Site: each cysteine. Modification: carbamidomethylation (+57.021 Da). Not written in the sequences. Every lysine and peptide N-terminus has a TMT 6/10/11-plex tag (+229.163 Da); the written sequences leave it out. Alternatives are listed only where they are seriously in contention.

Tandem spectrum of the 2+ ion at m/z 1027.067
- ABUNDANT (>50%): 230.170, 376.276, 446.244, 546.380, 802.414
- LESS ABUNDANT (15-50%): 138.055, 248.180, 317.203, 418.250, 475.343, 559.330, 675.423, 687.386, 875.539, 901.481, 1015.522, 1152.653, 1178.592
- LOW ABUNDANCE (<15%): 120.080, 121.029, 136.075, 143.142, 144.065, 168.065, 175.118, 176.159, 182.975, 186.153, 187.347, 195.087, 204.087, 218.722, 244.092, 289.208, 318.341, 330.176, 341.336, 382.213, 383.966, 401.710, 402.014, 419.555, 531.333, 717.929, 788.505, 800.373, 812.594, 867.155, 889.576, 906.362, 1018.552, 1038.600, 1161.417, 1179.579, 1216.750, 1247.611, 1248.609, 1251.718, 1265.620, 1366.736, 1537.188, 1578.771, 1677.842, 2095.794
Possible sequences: {"SEIQDVNYSLEAVK": "firm, 99%"}
Molecular formula: C85[13C]8H151N19[15N]2O30 | Calculated monoisotopic mass: 2052.1145 Da | Explained intensity: 78% | Backbone bonds with an ion: 13 of 13 | Source protein: E3 ubiquitin-protein ligase TRIM4 (TRIM4, Q9C037) | Location: 275-288 | Protein's organism: Homo sapiens | Measured neutral mass: 2052.119 Da | Stretches of unproven order: none
Annotation: immonium Y at 136.075; intact tag at 230.170; internal QD at 244.092; a1 at 289.208; b1 at 317.203; y1 at 376.276; a2 at 418.250; b2 at 446.244; y2 at 475.343; a3 at 531.333; y3 at 546.380; b3 at 559.330; y4 at 675.423; b4 at 687.386; y5 at 788.505; b5 at 802.414; y6 at 875.539; b6 at 901.481; b7 at 1015.522; precursor-NH3^2+ at 1018.552; y7 at 1038.600; y8 at 1152.653; b8 at 1178.592; b9-H2O at 1247.611; b9-H2O isotope at 1248.609; y9 at 1251.718; b9 at 1265.620; y10 at 1366.736; b12 at 1578.771; b13 at 1677.842

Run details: The sample under study is from Homo sapiens. Conditions of this sample: material: lung tissue; clinical group: never-smoker lung adenocarcinoma without EGFR or ALK alteration; extract: tryptic peptides, high-pH reversed-phase fraction, global proteome; fraction: 5. Peptides were generated by digestion with trypsin. The mass spectrometer used was Q Exactive, with HCD as the fragmentation method.